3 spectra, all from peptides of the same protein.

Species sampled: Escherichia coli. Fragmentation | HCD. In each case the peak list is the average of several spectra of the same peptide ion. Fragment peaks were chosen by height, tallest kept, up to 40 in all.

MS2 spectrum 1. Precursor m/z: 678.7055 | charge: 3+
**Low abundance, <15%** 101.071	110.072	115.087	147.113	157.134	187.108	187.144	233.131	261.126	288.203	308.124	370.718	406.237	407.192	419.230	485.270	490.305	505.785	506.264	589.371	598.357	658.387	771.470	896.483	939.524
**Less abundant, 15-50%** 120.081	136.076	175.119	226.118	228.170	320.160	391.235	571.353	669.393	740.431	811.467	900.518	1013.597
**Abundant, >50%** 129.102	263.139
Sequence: KENIIAAAQAGASGYVVKPF
How sure: 99%
Identified fragments:
  101.07 Q immonium
  120.08 F immonium
  136.08 Y immonium
  228.17 internal-VK
  263.14 y2+
  308.12 internal-SGY
  320.16 internal-GYV
  370.72 b7++
  391.24 y3+
  406.24 b8++
  407.19 internal-SGYV
  419.23 internal-GYVV
  485.27 b4+
  490.31 y4+
  505.79 b10++
  589.37 y5+
  598.36 b5+
  669.39 b6+
  740.43 b7+
  811.47 b8+
  896.48 y8+
  939.52 b9+

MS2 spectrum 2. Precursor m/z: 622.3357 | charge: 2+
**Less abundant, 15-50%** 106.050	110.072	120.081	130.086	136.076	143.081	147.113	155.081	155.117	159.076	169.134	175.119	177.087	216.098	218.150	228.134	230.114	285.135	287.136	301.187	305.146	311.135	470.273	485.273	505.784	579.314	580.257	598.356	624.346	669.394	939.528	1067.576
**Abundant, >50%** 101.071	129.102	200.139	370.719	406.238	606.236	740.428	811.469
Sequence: KENIIAAAQAGAS
How sure: 99%
Identified fragments:
  101.07 Q immonium
  106.05 y1+
  143.08 internal-AA
  159.08 y2-H2O+
  177.09 y2+
  200.14 internal-NI-CO
  216.10 y3-H2O+
  228.13 internal-NI
  287.14 y4-H2O+
  305.15 y4+
  370.72 b7++
  406.24 b8++
  485.27 b4+
  505.78 b10++
  598.36 b5+
  669.39 b6+
  740.43 b7+
  811.47 b8+
  939.53 b9+
  1067.58 b11+

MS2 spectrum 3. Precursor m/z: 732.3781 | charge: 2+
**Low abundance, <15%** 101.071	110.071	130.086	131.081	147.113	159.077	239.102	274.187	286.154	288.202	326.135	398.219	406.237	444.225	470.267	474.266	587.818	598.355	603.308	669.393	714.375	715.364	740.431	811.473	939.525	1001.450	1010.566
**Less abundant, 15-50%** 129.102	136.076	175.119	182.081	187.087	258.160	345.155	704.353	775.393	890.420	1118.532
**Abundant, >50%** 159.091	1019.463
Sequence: KENIIAAAQAGASGY
How sure: 99%
Identified fragments:
  101.07 Q immonium
  136.08 Y immonium
  182.08 y1+
  239.10 y2+
  326.14 y3+
  406.24 b8++
  470.27 b9++
  598.36 b5+
  669.39 b6+
  740.43 b7+
  811.47 b8+
  939.53 b9+
  1010.57 b10+

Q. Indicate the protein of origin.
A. Chemotaxis protein CheY (cheY, P0AE67).

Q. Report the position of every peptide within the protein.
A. KENIIAAAQAGAS (92-104), KENIIAAAQAGASGY (92-106), KENIIAAAQAGASGYVVKPF (92-111).

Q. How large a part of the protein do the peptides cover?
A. Of 129 residues, they cover 20 (16%).